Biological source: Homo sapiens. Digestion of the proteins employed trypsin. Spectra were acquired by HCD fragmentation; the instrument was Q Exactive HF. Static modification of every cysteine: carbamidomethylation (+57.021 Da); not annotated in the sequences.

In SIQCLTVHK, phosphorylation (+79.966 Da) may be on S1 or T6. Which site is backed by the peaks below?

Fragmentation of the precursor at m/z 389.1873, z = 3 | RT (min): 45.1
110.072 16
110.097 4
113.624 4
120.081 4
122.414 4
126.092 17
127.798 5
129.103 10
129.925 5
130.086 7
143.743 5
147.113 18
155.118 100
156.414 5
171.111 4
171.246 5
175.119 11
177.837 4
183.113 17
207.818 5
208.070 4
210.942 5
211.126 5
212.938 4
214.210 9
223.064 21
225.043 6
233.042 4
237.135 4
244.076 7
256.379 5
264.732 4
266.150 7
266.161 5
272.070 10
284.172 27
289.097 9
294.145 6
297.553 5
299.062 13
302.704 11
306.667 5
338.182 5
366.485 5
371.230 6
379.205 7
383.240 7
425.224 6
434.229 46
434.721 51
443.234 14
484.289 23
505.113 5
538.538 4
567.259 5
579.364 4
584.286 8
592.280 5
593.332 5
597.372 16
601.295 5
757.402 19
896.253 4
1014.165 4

The modified residue is S1: S[+79.9663]IQCLTVHK. Localization to S1 is in line with y_4 at 484.289, y_5 at 597.372 and y_6 at 757.402; localization to T6 is not.

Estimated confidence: 99%
Assigned peaks: 110.072 imm H, 129.103 y_1-H2O, 130.086 y_1-NH3, 147.113 y_1, 183.113 b_2-H3PO4, 237.135 int VH, 266.161 y_2-H2O, 284.172 y_2, 289.097 int QC, 338.182 int TVH, 379.205 y_6++, 383.240 y_3, 434.229 y_7-H2O++, 434.721 y_7-NH3++, 443.234 y_7++, 484.289 y_4, 579.364 y_5-H2O, 584.286 b_5-H3PO4, 597.372 y_5, 757.402 y_6